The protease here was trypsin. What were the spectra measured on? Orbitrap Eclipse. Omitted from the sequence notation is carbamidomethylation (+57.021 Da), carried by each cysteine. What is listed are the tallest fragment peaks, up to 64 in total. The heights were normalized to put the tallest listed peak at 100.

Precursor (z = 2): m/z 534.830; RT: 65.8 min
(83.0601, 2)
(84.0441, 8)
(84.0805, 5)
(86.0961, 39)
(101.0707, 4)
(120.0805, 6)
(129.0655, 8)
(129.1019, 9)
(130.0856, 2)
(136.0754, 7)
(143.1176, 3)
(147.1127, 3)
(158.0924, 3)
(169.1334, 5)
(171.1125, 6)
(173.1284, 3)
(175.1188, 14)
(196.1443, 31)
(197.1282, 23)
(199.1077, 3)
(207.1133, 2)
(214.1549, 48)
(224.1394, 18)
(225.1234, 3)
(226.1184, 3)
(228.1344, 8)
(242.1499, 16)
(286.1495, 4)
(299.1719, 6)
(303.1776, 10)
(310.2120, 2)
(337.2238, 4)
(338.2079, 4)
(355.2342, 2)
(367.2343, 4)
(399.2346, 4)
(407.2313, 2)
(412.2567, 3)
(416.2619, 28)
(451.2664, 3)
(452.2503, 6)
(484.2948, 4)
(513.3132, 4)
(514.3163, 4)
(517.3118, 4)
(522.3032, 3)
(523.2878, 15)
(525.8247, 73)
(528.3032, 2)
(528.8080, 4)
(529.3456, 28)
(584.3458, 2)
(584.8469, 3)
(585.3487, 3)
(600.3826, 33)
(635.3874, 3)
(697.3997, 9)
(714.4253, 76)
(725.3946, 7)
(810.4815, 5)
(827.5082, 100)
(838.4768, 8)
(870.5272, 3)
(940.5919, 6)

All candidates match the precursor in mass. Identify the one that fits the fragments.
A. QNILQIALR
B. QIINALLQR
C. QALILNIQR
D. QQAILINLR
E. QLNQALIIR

B, i.e. QIINALLQR. Match counts for b and y ions: 3 for A, 10 for B, 4 for C, 2 for D and 4 for E.

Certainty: 99%
Identified fragments: [(84.0441, "imm(Q-NH3)"), (86.0961, "imm(L/I)"), (101.0707, "a1"), (158.0924, "y1-NH3"), (175.1188, "y1"), (214.1549, "a2"), (224.1394, "b2-H2O"), (225.1234, "b2-NH3"), (228.1344, "int. IN"), (242.1499, "b2"), (286.1495, "y2-NH3"), (299.1719, "int. INA"), (303.1776, "y2"), (337.2238, "b3-H2O"), (338.2079, "b3-NH3"), (355.2342, "b3"), (399.2346, "y3-NH3"), (412.2567, "int. IINA"), (416.2619, "y3"), (451.2664, "b4-H2O"), (452.2503, "b4-NH3"), (522.3032, "b5-H2O"), (523.2878, "b5-NH3"), (525.8247, "precursor-H2O^2+"), (529.3456, "y4"), (600.3826, "y5"), (635.3874, "b6-H2O"), (697.3997, "y6-NH3"), (714.4253, "y6"), (810.4815, "y7-NH3"), (827.5082, "y7"), (940.5919, "y8")]